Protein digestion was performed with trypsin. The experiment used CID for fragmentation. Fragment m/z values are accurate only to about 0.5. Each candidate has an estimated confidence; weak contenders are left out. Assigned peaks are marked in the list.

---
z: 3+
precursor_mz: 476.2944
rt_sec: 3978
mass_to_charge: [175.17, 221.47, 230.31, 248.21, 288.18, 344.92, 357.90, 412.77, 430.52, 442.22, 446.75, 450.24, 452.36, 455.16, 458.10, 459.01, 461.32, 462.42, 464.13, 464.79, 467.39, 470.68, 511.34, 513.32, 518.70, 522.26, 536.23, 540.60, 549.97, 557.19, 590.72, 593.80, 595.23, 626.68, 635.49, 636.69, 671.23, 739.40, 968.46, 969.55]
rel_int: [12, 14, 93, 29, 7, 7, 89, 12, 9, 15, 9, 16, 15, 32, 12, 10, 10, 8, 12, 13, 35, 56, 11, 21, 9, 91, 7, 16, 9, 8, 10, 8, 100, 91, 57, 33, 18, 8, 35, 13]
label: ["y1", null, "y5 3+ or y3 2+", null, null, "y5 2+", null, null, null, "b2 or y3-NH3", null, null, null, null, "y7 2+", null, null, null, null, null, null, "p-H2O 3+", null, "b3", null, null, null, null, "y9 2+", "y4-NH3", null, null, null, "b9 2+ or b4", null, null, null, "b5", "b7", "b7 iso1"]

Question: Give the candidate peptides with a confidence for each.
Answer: (+229.16)-VIALINDQRR
Confidence: confident

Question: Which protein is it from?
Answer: Amyloid beta precursor like protein 1 (Aplp1, Q03157), residues 384 to 393.